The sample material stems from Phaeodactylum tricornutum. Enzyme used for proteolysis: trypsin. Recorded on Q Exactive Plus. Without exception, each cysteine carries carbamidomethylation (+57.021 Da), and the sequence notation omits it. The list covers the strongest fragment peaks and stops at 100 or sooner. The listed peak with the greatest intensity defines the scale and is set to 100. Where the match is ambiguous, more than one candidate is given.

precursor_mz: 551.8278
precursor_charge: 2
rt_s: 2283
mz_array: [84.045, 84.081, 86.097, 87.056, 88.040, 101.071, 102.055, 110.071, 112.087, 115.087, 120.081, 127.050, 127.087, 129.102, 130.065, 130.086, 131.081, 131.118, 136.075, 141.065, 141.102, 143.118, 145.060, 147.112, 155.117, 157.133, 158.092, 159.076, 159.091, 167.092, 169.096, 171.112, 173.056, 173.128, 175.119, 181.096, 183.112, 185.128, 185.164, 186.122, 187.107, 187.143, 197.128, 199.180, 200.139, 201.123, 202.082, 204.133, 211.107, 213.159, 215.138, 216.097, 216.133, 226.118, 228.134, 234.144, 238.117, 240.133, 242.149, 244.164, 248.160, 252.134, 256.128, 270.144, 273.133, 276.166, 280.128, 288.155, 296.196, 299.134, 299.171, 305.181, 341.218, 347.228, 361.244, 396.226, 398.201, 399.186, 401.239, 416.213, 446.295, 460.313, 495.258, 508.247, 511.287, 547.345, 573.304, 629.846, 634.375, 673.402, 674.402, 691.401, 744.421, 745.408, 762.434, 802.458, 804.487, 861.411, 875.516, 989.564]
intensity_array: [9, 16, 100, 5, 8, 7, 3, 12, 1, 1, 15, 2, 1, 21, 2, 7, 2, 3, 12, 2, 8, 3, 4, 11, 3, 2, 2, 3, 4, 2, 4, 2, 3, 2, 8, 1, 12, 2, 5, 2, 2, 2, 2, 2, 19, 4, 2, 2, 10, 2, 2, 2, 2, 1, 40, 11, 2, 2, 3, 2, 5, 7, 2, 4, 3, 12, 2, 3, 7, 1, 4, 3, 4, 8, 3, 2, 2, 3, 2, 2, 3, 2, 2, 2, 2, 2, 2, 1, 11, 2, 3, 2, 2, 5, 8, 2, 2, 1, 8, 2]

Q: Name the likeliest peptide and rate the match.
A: LNIQSTVLSK, 99%

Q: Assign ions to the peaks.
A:
  86.097 immonium L/I
  228.134 b2
  129.102 y1-H2O
  200.139 a2
  84.081 immonium K-NH3
  183.112 int TV-H2O
  234.144 y2
  634.375 y6
  147.112 y1
  211.107 b2-NH3
  84.045 immonium Q-NH3
  347.228 y3
  762.434 y7
  875.516 y8
  101.071 immonium Q
  130.086 y1-NH3
  745.408 y7-NH3
  185.164 int VL-CO
  87.056 immonium N
  270.144 int STV-H2O
  341.218 b3
  201.123 int TV
  242.149 int IQ
  446.295 y4
  288.155 int STV
  173.128 int TV-CO
  547.345 y5
  216.133 y2-H2O
  213.159 int VL
  989.564 y9
  416.213 int QSTV
  216.097 int QS
  744.421 y7-H2O
  401.239 int STVL

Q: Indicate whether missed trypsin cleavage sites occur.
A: Missed cleavages: none.

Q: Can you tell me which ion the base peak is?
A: The signal at m/z 86.097 is annotated immonium L/I: the immonium ion of leucine or isoleucine.

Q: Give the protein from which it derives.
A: glutamine--tRNA ligase (PTTT1_LOCUS32853, A0A8J9X464), residues 249 to 258.

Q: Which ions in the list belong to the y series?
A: y1, y2, y3, y4, y5, y6, y7, y8 and y9.